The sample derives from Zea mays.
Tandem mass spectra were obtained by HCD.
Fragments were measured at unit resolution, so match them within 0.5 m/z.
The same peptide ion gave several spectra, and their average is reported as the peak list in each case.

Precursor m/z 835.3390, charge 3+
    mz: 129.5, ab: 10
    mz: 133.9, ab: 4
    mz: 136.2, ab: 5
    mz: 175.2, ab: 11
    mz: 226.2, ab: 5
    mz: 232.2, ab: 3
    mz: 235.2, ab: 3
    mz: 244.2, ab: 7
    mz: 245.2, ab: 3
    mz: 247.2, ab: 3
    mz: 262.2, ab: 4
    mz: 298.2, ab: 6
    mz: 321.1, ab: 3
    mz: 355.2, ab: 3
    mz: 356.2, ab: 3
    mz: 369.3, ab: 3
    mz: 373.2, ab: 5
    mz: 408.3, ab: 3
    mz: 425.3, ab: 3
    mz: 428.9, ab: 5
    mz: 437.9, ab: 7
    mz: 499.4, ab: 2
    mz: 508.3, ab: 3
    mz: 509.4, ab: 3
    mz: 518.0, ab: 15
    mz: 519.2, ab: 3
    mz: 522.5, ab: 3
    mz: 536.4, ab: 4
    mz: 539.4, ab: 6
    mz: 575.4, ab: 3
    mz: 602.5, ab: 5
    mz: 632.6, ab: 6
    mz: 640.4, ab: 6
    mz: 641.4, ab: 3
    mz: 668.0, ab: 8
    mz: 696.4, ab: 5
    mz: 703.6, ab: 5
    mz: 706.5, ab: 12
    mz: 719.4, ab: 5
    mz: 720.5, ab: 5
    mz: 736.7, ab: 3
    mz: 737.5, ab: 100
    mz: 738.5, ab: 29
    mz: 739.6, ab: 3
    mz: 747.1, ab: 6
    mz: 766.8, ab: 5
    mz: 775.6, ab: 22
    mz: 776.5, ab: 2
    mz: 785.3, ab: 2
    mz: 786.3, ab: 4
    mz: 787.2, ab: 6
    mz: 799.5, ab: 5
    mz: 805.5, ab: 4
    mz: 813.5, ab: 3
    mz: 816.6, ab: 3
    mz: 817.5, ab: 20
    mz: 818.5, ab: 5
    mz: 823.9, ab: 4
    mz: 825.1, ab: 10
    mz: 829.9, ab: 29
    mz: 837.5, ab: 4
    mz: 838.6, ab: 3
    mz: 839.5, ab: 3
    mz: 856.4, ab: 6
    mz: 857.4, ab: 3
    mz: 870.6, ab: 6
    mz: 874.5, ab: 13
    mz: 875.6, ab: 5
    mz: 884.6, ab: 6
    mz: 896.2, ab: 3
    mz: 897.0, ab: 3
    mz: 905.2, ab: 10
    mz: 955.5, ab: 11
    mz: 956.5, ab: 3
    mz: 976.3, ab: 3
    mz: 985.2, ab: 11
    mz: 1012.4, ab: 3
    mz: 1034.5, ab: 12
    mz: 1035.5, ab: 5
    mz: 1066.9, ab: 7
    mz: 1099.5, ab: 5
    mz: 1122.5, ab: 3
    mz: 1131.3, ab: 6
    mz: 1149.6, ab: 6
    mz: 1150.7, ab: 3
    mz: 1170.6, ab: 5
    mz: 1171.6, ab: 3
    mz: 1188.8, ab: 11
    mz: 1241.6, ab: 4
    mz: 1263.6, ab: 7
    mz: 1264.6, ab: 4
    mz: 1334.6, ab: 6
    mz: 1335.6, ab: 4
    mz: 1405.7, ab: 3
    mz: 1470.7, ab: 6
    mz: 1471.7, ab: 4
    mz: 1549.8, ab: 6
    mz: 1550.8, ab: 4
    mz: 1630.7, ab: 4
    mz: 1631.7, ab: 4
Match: KDEYC(cam)C(cam)VGSAANDC(cam)HPTNYSR
Confidence: confident, 99%
Chemical formula: C100H150N32O38S3 | Calculated monoisotopic mass: 2502.9951 Da | Explained intensity: 62% | Bonds covered: 19 of 20 | Organism: Zea mays
Fragment ions: [(175.2, "y1"), (262.2, "y2"), (425.3, "y3"), (539.4, "y4"), (640.4, "y5"), (737.5, "y6"), (874.5, "y7"), (1034.5, "y8"), (518.0, "y8++"), (1149.6, "y9"), (1263.6, "y10"), (1334.6, "y11"), (668.0, "y11++"), (1405.7, "y12"), (747.1, "y13++"), (1549.8, "y14"), (775.6, "y14++"), (825.1, "y15++"), (905.2, "y16++"), (985.2, "y17++"), (1188.8, "y20++"), (373.2, "b3"), (536.4, "b4"), (696.4, "b5"), (856.4, "b6"), (955.5, "b7"), (1012.4, "b8"), (1099.5, "b9"), (1170.6, "b10"), (1241.6, "b11"), (1470.7, "b13"), (408.3, "y3-NH3"), (719.4, "y6-H2O"), (226.2, "b2-H2O"), (355.2, "b3-H2O"), (519.2, "b4-NH3"), (136.2, "Imm-Y"), (641.4, "y5 13C"), (738.5, "y6 13C"), (857.4, "b6 13C"), (875.6, "y7 13C"), (956.5, "b7 13C"), (1035.5, "y8 13C"), (1150.7, "y9 13C"), (1171.6, "b10 13C"), (1264.6, "y10 13C"), (1335.6, "y11 13C"), (1471.7, "b13 13C"), (1550.8, "y14 13C")]